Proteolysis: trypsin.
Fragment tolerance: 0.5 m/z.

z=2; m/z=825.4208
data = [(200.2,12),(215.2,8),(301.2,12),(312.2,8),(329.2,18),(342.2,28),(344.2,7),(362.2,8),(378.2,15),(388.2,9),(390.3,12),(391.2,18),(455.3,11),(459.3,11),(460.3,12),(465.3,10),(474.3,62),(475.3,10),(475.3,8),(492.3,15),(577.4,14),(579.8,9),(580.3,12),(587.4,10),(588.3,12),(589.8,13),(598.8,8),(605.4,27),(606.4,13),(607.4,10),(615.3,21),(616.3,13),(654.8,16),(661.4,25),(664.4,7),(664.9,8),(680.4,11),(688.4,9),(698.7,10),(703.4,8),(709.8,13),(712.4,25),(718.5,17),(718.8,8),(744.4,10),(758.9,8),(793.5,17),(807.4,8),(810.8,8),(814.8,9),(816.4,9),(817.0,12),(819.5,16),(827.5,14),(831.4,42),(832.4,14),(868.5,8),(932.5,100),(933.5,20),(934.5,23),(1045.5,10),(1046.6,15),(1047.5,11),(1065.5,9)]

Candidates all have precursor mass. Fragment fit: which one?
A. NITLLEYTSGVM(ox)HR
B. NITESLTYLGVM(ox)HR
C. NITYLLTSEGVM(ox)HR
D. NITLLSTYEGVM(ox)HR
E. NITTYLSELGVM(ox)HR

The answer is C. Number of matched b and y ions: 5 for A, 6 for B, 14 for C, 6 for D and 6 for E.

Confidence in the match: 99%
Assignments: 200.2 -> a2, 301.2 -> a3, 312.2 -> y2 or b3-NH3, 329.2 -> b3, 459.3 -> y3, 474.3 -> b4-H2O, 492.3 -> b4, 577.4 -> a5, 579.8 -> y10^2, 587.4 -> b5-H2O, 588.3 -> b5-NH3, 605.4 -> b5, 606.4 -> b5 isotope, 615.3 -> y5, 661.4 -> y11^2, 718.5 -> b6, 744.4 -> y6, 816.4 -> parent-H2O^2, 819.5 -> b7, 831.4 -> y7, 832.4 -> y7 isotope, 932.5 -> y8, 933.5 -> y8 isotope, 1045.5 -> y9